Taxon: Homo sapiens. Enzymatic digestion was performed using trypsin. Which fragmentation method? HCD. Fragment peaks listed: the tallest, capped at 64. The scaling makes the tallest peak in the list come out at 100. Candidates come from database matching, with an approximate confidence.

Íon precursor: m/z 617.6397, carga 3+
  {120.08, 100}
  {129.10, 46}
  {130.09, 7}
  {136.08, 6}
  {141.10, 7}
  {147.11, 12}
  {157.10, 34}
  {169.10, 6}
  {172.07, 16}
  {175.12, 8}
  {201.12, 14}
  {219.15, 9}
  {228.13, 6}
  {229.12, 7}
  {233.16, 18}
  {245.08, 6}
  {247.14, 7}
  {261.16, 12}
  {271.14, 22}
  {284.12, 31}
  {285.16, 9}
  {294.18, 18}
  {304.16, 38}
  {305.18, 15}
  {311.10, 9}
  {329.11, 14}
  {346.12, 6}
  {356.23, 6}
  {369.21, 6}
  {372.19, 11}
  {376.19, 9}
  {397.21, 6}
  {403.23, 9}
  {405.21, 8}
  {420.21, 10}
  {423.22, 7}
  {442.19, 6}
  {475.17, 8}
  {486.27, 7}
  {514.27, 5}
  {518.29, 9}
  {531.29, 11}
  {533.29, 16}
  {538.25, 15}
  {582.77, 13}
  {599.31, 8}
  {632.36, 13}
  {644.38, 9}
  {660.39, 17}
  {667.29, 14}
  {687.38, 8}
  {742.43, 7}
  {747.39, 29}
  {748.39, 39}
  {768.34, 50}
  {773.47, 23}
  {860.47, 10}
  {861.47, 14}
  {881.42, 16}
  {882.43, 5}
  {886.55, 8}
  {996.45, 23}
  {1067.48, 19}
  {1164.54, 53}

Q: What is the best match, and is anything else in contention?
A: [Carbamyl]-LFVGNLPADITEDEFK, 99%

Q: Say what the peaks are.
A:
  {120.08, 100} imm. F
  {129.10, 46} a1
  {130.09, 7} y1-NH3
  {136.08, 6} unknown
  {141.10, 7} internal-PA-CO
  {147.11, 12} y1
  {157.10, 34} b1
  {169.10, 6} internal-PA
  {172.07, 16} internal-GN
  {175.12, 8} unknown
  {201.12, 14} internal-DI-CO
  {219.15, 9} internal-FV-CO
  {228.13, 6} internal-NL
  {229.12, 7} internal-DI
  {233.16, 18} unknown
  {245.08, 6} internal-ED
  {247.14, 7} internal-FV
  {261.16, 12} unknown
  {271.14, 22} internal-VGN
  {284.12, 31} internal-PAD
  {285.16, 9} internal-GNL
  {294.18, 18} y2
  {304.16, 38} b2
  {305.18, 15} unknown
  {311.10, 9} unknown
  {329.11, 14} unknown
  {346.12, 6} internal-TED
  {356.23, 6} unknown
  {369.21, 6} unknown
  {372.19, 11} unknown
  {376.19, 9} unknown
  {397.21, 6} internal-LPAD
  {403.23, 9} b3
  {405.21, 8} y3-H2O
  {420.21, 10} unknown
  {423.22, 7} y3
  {442.19, 6} unknown
  {475.17, 8} internal-TEDE
  {486.27, 7} unknown
  {514.27, 5} unknown
  {518.29, 9} unknown
  {531.29, 11} unknown
  {533.29, 16} unknown
  {538.25, 15} y4
  {582.77, 13} y10(2+)
  {599.31, 8} unknown
  {632.36, 13} unknown
  {644.38, 9} unknown
  {660.39, 17} unknown
  {667.29, 14} y5
  {687.38, 8} b6
  {742.43, 7} unknown
  {747.39, 29} unknown
  {748.39, 39} unknown
  {768.34, 50} y6
  {773.47, 23} unknown
  {860.47, 10} unknown
  {861.47, 14} unknown
  {881.42, 16} y7
  {882.43, 5} unknown
  {886.55, 8} unknown
  {996.45, 23} y8
  {1067.48, 19} y9
  {1164.54, 53} y10

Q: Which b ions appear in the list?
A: b1, b2, b3 and b6.